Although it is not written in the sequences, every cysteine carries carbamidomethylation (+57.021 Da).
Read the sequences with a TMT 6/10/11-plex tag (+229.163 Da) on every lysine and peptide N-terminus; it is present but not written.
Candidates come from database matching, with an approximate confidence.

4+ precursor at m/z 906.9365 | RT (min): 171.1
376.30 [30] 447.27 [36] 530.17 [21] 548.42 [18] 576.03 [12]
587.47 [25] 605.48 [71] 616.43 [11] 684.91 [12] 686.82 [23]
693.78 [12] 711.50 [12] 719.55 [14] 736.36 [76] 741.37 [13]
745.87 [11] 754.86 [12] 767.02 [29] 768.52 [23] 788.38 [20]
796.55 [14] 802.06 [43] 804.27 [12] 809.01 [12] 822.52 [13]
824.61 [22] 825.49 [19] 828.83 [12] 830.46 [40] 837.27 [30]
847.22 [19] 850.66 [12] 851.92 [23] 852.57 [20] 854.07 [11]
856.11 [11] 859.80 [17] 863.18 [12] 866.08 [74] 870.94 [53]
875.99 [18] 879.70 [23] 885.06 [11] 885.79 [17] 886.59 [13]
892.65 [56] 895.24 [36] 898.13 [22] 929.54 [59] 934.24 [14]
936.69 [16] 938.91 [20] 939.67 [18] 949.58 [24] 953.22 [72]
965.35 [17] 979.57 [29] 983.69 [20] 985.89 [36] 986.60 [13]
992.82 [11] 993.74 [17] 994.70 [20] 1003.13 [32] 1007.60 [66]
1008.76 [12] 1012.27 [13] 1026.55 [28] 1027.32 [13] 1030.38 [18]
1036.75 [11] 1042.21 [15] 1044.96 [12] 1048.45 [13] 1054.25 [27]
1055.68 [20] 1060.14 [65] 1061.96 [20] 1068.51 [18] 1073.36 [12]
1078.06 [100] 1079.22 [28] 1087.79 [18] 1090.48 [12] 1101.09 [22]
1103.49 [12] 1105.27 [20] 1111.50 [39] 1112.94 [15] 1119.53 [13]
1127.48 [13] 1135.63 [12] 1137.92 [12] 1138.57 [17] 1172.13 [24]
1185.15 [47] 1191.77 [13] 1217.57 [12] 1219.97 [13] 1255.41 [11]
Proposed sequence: NNPEYSSFFGVMGASSAM[Oxidation]VFSAMGAAYGTAK
Confidence: 80%
Lower-ranked matches: NNPEYSSFFGVMGASSAMVFSAM[Oxidation]GAAYGTAK, 10%
The site of the modification is ambiguous.
Precursor neutral mass: 3623.717 Da
Peak assignments (first sequence):
ion	m/z
b16^2	953.22
y4	605.48
b20^2	1185.15
b5-NH3 or b13^2	830.46
b19^2	1111.50
y2	447.27
y1	376.30
y5	768.52
y18^2	983.69
b18^2	1061.96
y3	548.42
y19^2	1012.27

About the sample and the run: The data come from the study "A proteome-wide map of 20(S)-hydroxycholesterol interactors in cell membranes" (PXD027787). Organism: Mus musculus. Proteins were digested with trypsin. Ion dissociation was performed by CID. Fragments were measured at unit resolution, so match them within 0.5 m/z.